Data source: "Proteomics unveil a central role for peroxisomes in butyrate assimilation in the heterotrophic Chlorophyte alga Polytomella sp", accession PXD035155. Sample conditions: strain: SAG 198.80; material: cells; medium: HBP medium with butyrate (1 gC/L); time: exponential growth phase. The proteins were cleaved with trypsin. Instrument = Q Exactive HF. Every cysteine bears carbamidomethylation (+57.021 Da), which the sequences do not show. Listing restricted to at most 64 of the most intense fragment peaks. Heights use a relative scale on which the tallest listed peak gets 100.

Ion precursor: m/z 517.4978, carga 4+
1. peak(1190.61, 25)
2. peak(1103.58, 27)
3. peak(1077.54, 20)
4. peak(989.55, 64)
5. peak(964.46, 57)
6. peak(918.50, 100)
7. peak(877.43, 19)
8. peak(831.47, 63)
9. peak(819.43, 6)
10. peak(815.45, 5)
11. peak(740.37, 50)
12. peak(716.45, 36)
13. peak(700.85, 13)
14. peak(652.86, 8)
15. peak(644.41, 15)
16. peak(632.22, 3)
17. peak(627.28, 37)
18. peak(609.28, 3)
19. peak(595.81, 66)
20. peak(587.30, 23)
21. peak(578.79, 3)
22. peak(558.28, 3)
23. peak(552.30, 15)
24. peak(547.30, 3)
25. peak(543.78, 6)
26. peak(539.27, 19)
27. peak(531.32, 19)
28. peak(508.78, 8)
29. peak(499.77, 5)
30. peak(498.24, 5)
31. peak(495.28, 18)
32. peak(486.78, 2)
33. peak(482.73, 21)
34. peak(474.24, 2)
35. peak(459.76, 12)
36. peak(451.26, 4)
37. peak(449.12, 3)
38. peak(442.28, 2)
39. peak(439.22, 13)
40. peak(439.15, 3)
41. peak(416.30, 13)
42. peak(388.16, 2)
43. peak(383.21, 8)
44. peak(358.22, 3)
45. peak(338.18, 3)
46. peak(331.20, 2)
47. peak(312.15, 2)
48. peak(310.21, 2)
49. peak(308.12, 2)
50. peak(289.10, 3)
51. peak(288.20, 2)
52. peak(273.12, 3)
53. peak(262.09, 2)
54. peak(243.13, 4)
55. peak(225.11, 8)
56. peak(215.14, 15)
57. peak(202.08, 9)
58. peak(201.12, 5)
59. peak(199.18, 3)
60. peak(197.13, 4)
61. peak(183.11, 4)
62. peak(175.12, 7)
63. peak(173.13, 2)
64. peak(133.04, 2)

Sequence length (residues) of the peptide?
Length: 17 residues.

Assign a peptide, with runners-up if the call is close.
EVTCCQVIISHIEDAHR
Assignment confidence: 0.99
Competing matches: nothing close

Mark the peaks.
133.04 = Imm-C(cam), 175.12 = y1, 201.12 = a2, 215.14 = int(IE-CO), 243.13 = int(IE), 262.09 = int(TC), 289.10 = int(CQ), 312.15 = b3-H2O, 338.18 = int(ISH), 383.21 = y3, 439.22 = y7++, 449.12 = int(CCQ), 482.73 = y8++, 498.24 = y4, 539.27 = y9++, 587.30 = y10-NH3++, 595.81 = y10++, 609.28 = y5-H2O, 627.28 = y5, 632.22 = b5-H2O, 740.37 = y6, 877.43 = y7, 964.46 = y8, 1077.54 = y9